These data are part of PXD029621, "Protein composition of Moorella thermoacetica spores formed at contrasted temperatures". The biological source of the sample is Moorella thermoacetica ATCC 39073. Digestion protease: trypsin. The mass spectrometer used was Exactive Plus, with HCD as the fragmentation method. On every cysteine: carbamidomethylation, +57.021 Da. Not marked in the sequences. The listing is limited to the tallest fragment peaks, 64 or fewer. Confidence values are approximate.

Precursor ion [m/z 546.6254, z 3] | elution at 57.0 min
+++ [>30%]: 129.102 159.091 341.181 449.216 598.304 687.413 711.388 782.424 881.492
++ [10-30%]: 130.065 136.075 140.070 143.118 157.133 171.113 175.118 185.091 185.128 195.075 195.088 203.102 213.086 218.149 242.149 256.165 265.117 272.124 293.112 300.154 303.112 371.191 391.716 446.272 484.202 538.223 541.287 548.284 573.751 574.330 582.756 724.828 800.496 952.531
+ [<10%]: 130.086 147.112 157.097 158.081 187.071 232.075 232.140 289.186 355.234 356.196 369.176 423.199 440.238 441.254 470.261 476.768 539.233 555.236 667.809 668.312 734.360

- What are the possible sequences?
  1. ETGVDALAVAIGTAHGR, probability 99%

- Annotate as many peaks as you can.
  y1 175.118
a2 203.102
b2-H2O 213.086
y2 232.140
internal AVA 242.149
internal ALA 256.165
internal GVD 272.124
internal DAL 300.154
internal ALAV 355.234
y7++ 356.196
b4-H2O 369.176
internal DALA 371.191
y8++ 391.716
y4 440.238
y9++ 441.254
y10++ 476.768
b5-H2O 484.202
y5 541.287
b6-H2O 555.236
y6 598.304
y7 711.388
y8 782.424
y9 881.492
y10 952.531

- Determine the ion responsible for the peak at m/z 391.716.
  That's y8++ at m/z 391.716, in other words the last 8 residues (AIGTAHGR), charge 2+.